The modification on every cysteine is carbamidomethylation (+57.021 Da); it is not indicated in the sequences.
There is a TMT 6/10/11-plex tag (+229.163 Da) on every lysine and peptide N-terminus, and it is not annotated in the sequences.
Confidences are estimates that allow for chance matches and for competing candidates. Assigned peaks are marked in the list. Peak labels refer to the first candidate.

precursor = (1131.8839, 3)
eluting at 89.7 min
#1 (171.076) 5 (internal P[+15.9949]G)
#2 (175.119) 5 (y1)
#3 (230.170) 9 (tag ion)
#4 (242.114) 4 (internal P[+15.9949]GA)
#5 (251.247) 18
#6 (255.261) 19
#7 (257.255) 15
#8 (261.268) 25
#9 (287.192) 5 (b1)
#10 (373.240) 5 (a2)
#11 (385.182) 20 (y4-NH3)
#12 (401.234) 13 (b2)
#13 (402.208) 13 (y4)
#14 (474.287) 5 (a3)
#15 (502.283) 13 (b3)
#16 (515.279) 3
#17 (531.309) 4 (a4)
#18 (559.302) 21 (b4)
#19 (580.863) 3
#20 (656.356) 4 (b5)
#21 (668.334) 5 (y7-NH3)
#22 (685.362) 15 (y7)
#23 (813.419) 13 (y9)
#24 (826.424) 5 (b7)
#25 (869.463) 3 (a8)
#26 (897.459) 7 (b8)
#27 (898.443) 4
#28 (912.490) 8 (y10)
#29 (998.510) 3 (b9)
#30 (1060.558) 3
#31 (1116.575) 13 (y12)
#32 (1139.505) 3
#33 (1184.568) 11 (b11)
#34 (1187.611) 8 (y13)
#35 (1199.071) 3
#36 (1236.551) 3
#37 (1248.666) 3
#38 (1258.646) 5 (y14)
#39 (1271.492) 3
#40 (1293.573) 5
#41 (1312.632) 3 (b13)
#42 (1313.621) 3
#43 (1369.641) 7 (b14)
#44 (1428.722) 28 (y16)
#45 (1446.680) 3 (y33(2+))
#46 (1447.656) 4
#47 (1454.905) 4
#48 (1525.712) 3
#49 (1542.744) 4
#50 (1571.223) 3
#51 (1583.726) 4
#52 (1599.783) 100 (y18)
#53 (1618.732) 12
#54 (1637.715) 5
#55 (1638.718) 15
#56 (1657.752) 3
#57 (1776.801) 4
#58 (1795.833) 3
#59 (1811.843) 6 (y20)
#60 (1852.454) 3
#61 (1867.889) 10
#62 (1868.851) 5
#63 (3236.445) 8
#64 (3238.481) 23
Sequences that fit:
1. GNTGPP[+15.9949]GATGEAGGRGPDGNP[+15.9949]GAAGFVGAP[+15.9949]GIP[+15.9949]GGR, medium
Precursor neutral mass: 3392.630 Da

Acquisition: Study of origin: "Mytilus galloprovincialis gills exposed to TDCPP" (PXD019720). The analysed material came from Mytilus galloprovincialis. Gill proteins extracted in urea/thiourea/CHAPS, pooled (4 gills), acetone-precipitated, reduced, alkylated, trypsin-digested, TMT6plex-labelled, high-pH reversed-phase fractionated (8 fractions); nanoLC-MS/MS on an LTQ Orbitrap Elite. Conditions of this sample: run type: fraction series; material: gills; mixed conditions: control, solvent control (acetone) and TDCPP 10 µg/L at 7 and 28 days; extract: high pH reversed-phase peptide fraction; fraction: fraction 4. Proteins were digested with trypsin. Acquisition instrument: LTQ Orbitrap Elite.